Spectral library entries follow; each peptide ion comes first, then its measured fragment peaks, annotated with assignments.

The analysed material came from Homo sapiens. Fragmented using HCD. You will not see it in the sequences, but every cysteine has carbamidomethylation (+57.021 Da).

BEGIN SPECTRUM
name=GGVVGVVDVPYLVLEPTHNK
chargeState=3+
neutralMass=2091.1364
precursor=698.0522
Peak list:
2124.913  0.03
1672.586  0.03
1481.532  0.03
1357.703  0.23
1310.707  1.00 y11
1293.693  0.04 y11-NH3
1213.654  0.08 y10
1141.633  0.09
1070.594  0.09
1052.594  0.04
1051.577  0.13
1050.591  0.19 y9
999.557  0.11
942.529  0.03
937.505  0.33 y8
890.981  0.04
890.490  0.04 y16^2
872.484  0.04
871.494  0.12
853.452  0.07 y15-NH3^2
838.435  0.44 y7
812.429  0.08 y14^2
800.453  0.23
794.368  0.03
782.414  0.04
763.398  0.03
729.422  0.13
725.360  0.18 y6
715.401  0.03 PYLVLE internal
707.343  0.08 y6-H2O
705.887  0.03
705.396  0.04 y12^2
689.321  0.28
687.369  0.04
680.313  0.04
676.311  0.04
667.314  0.03
658.383  0.08
655.857  0.43 y11^2
634.279  0.11
625.270  0.03
596.313  0.64 y5
588.369  0.03
586.359  0.04 PYLVL internal
583.317  0.08
579.297  0.04 y5-NH3
578.307  0.08 y5-H2O
554.289  0.12
545.299  0.10
512.283  0.11
499.263  0.03 y4
475.283  0.04
473.273  0.10 VPYL internal
470.261  0.22
469.276  0.04 b6
459.188  0.12
452.246  0.04
450.210  0.04 PTHN internal
442.264  0.14
441.287  0.14
431.193  0.03
427.227  0.03
424.254  0.08
416.259  0.04
404.249  0.04
398.211  0.08 y3
374.207  0.20 PYL internal
371.190  0.41 GVVD internal
370.206  0.23 b5
367.232  0.07
353.179  0.04
346.104  0.17
342.212  0.16 a5
325.187  0.08
314.168  0.14 VVD internal
313.186  0.11 b4
310.210  0.04
305.181  0.04
299.171  0.04
285.191  0.16 a4
272.122  0.03
271.140  0.21
268.165  0.11
261.154  0.08 y2
261.122  0.17 PY internal
256.164  0.18 GVV internal
243.144  0.05 y2-H2O
233.128  0.13 PY-CO internal
215.101  0.08 VD internal
214.118  0.71 b3
211.143  0.11
199.143  0.03 VV internal
187.107  0.04 VD-CO internal
186.123  0.04 a3
183.148  0.04
175.118  0.04
171.149  0.04 VV-CO internal
169.096  0.11
157.097  0.10 GV internal
147.112  0.03 y1
END SPECTRUM
How sure: high, 99%